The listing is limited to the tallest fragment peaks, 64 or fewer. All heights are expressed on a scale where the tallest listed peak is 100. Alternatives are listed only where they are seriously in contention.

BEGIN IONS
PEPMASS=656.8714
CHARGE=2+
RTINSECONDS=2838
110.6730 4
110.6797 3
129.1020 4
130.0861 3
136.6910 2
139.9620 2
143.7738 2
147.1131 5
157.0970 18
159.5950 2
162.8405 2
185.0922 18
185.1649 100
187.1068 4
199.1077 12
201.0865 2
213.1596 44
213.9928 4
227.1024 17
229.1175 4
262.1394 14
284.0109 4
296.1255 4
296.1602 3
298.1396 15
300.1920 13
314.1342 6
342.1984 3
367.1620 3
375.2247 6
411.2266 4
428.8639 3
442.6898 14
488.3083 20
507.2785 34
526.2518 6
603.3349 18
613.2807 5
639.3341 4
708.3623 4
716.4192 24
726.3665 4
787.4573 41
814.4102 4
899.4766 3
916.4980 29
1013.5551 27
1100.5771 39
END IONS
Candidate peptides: {"LVSPEALDLLDK": "99%"}
Molecular formula: C59H101N13O20; Calculated monoisotopic mass: 1311.7286 Da; Mass error: -0.3 ppm; Matched intensity: 89%; Backbone bonds with an ion: 10 of 11; Protein: Casein kinase II subunit alpha' (CSNK2A2, P19784); Taxon: Homo sapiens; Precursor neutral mass: 1311.728 Da; Order taken from the database: L1-V2
Assigned peaks: {"y1-H2O": 129.1020, "y1-NH3": 130.0861, "y1": 147.1131, "internal SP-CO": 157.0970, "internal SP": 185.0922, "a2": 185.1649, "internal VS": 187.1068, "internal PE-CO": 199.1077, "internal EA": 201.0865, "b2": 213.1596, "internal PE": 227.1024, "internal LD": 229.1175, "y2": 262.1394, "internal SPE-H2O": 296.1255, "internal PEA": 298.1396, "b3": 300.1920, "internal SPE": 314.1342, "y3": 375.2247, "internal PEAL": 411.2266, "y4": 488.3083, "y9²⁺": 507.2785, "internal PEALD": 526.2518, "y5": 603.3349, "internal PEALDL": 639.3341, "y6": 716.4192, "y7": 787.4573, "y8-NH3": 899.4766, "y8": 916.4980, "y9": 1013.5551, "y10": 1100.5771}

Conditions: The sample under study is from Homo sapiens. Fragmentation by HCD.